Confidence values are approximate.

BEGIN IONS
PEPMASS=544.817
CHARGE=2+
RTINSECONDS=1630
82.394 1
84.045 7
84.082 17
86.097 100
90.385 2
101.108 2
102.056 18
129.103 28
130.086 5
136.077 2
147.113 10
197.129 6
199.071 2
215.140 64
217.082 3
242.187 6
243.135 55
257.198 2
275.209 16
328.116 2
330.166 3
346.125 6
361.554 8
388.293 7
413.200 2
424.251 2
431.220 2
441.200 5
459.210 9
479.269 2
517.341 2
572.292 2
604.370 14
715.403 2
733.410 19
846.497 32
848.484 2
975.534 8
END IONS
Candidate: LEIESEIKK (prob. 0.99)
Formula: C48H85N11O17
Calculated mass: 1087.6125 Da
Share of listed intensity explained: 94%
Bonds covered: 8 of 8
Measured neutral mass: 1087.619 Da
Stretches of unproven order: none
Interpreted peaks:
84.045 imm. E-H2O
84.082 imm. K-NH3
86.097 imm. L/I
101.108 imm. K
102.056 imm. E
129.103 y1-H2O
130.086 y1-NH3
147.113 y1
199.071 internal ES-H2O
215.140 a2
217.082 internal ES
242.187 internal IK
243.135 b2
257.198 y2-H2O
275.209 y2
328.116 internal ESE-H2O
330.166 internal IES
346.125 internal ESE
388.293 y3
459.210 internal EIES
479.269 y8-H2O^2
517.341 y4
572.292 b5
604.370 y5
715.403 y6-H2O
733.410 y6
846.497 y7
975.534 y8

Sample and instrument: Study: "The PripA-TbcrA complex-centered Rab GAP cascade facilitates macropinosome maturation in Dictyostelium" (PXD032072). The sample comes from Dictyostelium discoideum. The digest was prepared with trypsin. Acquisition details: instrument Q Exactive, fragmentation HCD.